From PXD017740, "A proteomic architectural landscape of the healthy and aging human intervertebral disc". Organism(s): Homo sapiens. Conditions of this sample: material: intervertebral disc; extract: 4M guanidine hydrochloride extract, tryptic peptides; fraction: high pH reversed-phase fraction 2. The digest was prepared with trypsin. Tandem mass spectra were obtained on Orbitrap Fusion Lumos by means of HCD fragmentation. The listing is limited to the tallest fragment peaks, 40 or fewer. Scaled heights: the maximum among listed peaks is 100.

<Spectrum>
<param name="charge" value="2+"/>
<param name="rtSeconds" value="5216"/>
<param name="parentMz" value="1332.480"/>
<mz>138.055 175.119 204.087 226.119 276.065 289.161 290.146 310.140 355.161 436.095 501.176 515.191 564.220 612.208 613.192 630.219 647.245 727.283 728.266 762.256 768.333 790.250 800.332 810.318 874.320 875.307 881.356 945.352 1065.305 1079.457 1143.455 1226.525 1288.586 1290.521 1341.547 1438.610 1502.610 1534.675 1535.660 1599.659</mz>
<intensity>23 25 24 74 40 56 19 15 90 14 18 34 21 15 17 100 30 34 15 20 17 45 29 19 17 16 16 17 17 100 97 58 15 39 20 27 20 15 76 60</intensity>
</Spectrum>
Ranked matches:
- DC[+57.0215]PQEC[+57.0215]DC[+57.0215]PPN[+0.9840]FPTAM[+15.9949]YC[+57.0215]DNR (prob. 98%)
Modified residues: carbamidomethylation on C2, carbamidomethylation on C6, carbamidomethylation on C8, deamidation on N11, oxidation on M16 and carbamidomethylation on C18
Monoisotopic mass: 2662.9491 Da
Explained intensity: 89%
Bond coverage: 14 of 20
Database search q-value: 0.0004
From protein: Fibromodulin (FMOD, Q06828)
Residues: 75-95
Observed mass: 2662.945 Da
Fragment ions:
175.119: y1
289.161: y2
564.220: y4
727.283: y5
874.320: y6
945.352: y7
1143.455: y9
1290.521: y10
1502.610: y12
1599.659: y13
800.332: y13++
276.065: b2
501.176: b4
630.219: b5
790.250: b6
1065.305: b8
810.318: y6-CH4SO
881.356: y7-CH4SO
1079.457: y9-CH4SO
1226.525: y10-CH4SO
1341.547: y11-CH4SO
1438.610: y12-CH4SO
1535.660: y13-CH4SO
768.333: y13-CH4SO++
612.208: b5-H2O
613.192: b5-NH3
762.256: a6
226.119: PQ internal
310.140: PPN[+0.9840] internal
355.161: PQE internal
436.095: C[+57.0215]DC[+57.0215] internal
515.191: C[+57.0215]PQE internal